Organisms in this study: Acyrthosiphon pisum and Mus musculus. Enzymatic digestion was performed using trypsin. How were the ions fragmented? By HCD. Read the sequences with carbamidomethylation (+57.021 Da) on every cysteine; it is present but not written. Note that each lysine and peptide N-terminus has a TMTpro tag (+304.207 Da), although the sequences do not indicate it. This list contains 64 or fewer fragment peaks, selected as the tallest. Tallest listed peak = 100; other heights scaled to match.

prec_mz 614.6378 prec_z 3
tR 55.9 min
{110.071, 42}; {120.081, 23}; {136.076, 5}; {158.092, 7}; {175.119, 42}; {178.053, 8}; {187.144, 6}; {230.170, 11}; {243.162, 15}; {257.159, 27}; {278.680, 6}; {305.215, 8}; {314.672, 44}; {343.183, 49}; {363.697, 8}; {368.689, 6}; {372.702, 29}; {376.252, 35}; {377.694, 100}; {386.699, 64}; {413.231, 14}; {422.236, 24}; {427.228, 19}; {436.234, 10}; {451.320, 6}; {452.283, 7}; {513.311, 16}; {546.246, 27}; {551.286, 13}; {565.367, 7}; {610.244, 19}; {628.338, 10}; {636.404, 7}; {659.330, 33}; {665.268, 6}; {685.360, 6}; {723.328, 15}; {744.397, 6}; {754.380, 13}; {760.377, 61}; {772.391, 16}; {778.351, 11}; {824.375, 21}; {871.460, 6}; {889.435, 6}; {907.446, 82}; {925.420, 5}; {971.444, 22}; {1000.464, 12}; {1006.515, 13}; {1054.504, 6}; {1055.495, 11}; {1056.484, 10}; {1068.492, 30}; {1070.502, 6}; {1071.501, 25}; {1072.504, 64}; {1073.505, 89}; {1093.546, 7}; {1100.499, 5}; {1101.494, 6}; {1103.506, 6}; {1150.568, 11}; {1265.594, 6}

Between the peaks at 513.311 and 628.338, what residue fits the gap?
A gap of 115.027 fits aspartate (D), residue mass 115.027.

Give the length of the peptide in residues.
Its length is 13 residues.

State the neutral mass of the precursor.
1840.892 Da, obtained as 3 × (m/z − 1.00728).

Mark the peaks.
175.119 = y1; 610.244 = y4; 723.328 = y5; 824.375 = y6; 971.444 = y7; 376.252 = b1; 513.311 = b2; 257.159 = b2²⁺; 628.338 = b3; 314.672 = b3²⁺; 685.360 = b4; 343.183 = b4²⁺; 772.391 = b5; 386.699 = b5²⁺; 871.460 = b6; 436.234 = b6²⁺; 158.092 = y1-NH3; 546.246 = y4-CH4SO; 659.330 = y5-CH4SO; 760.377 = y6-CH4SO; 907.446 = y7-CH4SO; 1006.515 = y8-CH4SO; 1093.546 = y9-CH4SO; 1150.568 = y10-CH4SO; 1265.594 = y11-CH4SO; 754.380 = b5-H2O; 377.694 = b5-H2O²⁺; 427.228 = b6-H2O²⁺; 551.286 = b8-H2O²⁺; 744.397 = a5; 110.071 = immonium H; 120.081 = immonium F; 305.215 = whole tag

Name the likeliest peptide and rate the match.
AHDGSVFTLCQM[Oxidation]R
Estimated confidence: almost certain, 99%

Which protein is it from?
Echinoderm microtubule-associated protein-like 4 (Eml4, Q3UMY5, Mus musculus), residues 518 to 530.

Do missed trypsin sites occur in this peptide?
The peptide contains none.